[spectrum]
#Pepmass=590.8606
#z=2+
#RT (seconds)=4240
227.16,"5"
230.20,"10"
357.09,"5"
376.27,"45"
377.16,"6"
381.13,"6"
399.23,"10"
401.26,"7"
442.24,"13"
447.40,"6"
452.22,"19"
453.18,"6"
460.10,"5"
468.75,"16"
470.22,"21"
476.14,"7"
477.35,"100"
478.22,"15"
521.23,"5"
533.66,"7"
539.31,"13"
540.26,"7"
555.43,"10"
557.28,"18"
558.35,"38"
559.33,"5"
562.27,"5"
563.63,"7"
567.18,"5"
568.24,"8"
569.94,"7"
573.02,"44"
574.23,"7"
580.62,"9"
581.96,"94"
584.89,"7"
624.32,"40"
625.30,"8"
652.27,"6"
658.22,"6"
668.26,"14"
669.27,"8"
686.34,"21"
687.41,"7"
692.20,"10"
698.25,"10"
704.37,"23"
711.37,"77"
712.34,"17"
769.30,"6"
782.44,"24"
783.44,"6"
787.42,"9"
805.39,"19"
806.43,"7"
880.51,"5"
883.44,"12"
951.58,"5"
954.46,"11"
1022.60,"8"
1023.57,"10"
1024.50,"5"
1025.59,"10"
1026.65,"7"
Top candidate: LLATASFTK(tmt)
Confidence in the match: almost certain
Other possibilities: none close
Monoisotopic mass: 1179.7066 Da | Precursor error: +0.0 ppm | Matched intensity: 68% | Bond coverage: 7 of 8 | Protein match: Protein ELYS (AHCTF1, Q8WYP5) | Protein positions: 2084-2092 | Species: Homo sapiens
Explained peaks: 227.16 = b2 | 376.27 = y1 | 377.16 = y1 iso1 | 381.13 = b4-H2O | 399.23 = b4 | 442.24 = y6++ or a5 | 452.22 = b5-H2O | 453.18 = b5-H2O iso1 | 468.75 = y7-H2O++ | 470.22 = b5 | 477.35 = y2 | 478.22 = y2 iso1 | 539.31 = b6-H2O | 557.28 = b6 | 581.96 = precursor-H2O++ | 624.32 = y3 | 625.30 = y3 iso1 | 686.34 = b7-H2O | 687.41 = b7-H2O iso1 | 704.37 = b7 | 711.37 = y4 | 712.34 = y4 iso1 | 782.44 = y5 | 783.44 = y5 iso1 | 787.42 = b8-H2O | 805.39 = b8 | 806.43 = b8 iso1 | 883.44 = y6 | 954.46 = y7

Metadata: Organism of origin: Homo sapiens. Recorded for this sample: strain: SH-SY5Y; material: cell lysate; extract: streptavidin enrichment of probe-labelled proteins. Digestion enzyme: trypsin. Recorded with CID fragmentation (instrument: Orbitrap Fusion Lumos). Fragment m/z values are accurate only to about 0.5.